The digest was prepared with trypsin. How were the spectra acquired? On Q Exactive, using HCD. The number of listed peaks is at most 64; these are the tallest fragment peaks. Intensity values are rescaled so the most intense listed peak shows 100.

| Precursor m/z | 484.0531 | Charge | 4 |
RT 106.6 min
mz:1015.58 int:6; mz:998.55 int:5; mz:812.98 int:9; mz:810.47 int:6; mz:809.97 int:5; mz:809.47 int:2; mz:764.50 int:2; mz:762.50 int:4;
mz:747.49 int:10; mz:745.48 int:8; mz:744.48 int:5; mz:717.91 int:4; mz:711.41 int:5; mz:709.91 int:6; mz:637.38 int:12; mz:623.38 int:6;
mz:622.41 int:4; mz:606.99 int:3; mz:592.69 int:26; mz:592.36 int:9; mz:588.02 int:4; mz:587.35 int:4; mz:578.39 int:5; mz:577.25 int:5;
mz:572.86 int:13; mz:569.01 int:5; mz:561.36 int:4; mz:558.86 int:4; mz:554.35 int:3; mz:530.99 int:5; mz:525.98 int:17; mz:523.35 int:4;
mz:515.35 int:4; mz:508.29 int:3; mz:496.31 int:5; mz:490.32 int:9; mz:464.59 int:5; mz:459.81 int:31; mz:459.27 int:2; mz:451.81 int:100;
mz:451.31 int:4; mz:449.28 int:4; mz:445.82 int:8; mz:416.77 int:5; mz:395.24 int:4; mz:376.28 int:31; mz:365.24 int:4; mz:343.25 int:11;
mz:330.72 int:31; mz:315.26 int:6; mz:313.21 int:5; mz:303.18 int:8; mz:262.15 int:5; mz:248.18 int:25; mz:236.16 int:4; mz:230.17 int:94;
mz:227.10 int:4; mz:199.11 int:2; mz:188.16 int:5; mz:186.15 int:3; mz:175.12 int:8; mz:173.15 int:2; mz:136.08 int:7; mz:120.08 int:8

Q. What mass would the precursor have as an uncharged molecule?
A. 1932.183 Da. Working: subtract the proton mass 1.00728 from the m/z, then multiply by 4.

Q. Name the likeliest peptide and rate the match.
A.
#1 [TMT6plex]-IFAK[TMT6plex]PEEQRK[TMT6plex], probability 99%

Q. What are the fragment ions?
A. 120.08 is imm(F), 230.17 is cleaved tag, 315.26 is a1, 330.72 is y3++, 343.25 is b1, 376.28 is y1, 395.24 is y4++, 459.81 is b4++, 490.32 is b2, 508.29 is y6++, 515.35 is y2-NH3, 530.99 is y9+++, 561.36 is b3, 572.86 is b6++, 637.38 is b7++, 998.55 is y6-NH3, 1015.58 is y6

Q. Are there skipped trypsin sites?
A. 1; cleavage was missed after R9.

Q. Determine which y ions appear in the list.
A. y1, y3, y4, y6 and y9.